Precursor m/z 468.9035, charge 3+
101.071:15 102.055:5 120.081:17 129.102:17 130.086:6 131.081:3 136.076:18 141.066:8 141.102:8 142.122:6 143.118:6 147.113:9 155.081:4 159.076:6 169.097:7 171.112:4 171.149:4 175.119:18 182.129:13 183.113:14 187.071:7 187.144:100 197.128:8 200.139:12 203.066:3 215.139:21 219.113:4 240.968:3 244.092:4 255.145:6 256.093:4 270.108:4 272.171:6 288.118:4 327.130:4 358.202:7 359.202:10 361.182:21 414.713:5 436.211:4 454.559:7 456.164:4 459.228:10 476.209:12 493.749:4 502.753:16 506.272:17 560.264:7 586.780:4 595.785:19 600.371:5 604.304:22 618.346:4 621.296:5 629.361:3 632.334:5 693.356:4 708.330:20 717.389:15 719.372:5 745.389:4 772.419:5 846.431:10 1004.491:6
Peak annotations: 102.06 imm(E); 131.08 int. GT-CO; 141.07 int. GT-H2O; 159.08 int. GT; 175.12 y1; 187.07 int. AD; 187.14 a2; 197.13 b2-H2O; 215.14 b2; 244.09 int. ADG; 270.11 int. GTE-H2O; 288.12 int. GTE; 359.20 y6²⁺; 361.18 y3; 414.71 y7-H2O²⁺; 476.21 y4; 493.75 y9-H2O²⁺; 502.75 y9²⁺; 560.26 y10²⁺; 586.78 y11-H2O²⁺; 595.79 y11²⁺; 604.30 y5; 717.39 y6; 846.43 y7; 1004.49 y9
Call: TIADGTEIKDGER (0.99)
PTMs: none | Monoisotopic mass: 1403.6892 Da | Matched intensity: 53% | Observed mass: 1403.689 Da | Stretches of unproven order: T1-I2, G5-T6, G11-E12

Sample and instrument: Source organism: Drosophila melanogaster. Proteins were proteolysed with trypsin. Acquired on Q Exactive with HCD.